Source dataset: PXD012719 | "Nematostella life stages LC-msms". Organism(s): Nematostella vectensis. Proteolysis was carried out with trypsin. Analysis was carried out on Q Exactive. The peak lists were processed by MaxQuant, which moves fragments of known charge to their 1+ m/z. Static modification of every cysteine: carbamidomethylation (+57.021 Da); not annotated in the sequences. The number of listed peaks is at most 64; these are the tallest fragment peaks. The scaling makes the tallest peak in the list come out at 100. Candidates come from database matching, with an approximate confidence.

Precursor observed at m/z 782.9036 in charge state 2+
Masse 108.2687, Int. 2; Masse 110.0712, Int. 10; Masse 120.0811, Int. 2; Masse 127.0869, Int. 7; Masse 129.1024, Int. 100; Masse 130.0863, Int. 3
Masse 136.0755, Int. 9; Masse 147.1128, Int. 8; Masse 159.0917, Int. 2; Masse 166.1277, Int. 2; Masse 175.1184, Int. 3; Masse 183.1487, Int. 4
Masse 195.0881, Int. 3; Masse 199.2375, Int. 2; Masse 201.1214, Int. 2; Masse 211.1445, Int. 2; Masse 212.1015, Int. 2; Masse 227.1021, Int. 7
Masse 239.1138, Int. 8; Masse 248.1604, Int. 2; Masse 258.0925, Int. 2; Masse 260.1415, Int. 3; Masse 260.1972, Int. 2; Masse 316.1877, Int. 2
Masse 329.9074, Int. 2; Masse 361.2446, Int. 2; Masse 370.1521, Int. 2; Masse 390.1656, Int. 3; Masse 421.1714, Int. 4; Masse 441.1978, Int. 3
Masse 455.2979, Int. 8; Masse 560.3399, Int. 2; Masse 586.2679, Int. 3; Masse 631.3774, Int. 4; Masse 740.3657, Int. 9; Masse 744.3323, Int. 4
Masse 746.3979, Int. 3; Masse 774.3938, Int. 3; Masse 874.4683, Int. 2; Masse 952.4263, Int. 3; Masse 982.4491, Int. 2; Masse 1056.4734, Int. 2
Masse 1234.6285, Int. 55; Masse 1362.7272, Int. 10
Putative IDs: {"AMKPEYVDAAQTLK": "99%"}
Modified residues: none
Formula: C69H113N17O22S
Theoretical neutral mass: 1563.7967 Da
Error: -2.6 ppm
Intensity explained: 65%
Backbone bonds with an ion: 8 of 13
Taxon: Nematostella vectensis
Observed mass: 1563.793 Da
Explained peaks:
- 147.1128: y1
- 260.1972: y2
- 361.2446: y3
- 560.3399: y5
- 631.3774: y6
- 746.3979: y7
- 1234.6285: y11
- 1362.7272: y12
- 129.1024: y1-H2O
- 130.0863: y1-NH3
- 774.3938: parent-NH3^2+
- 390.1656: int PEY
- 136.0755: imm. Y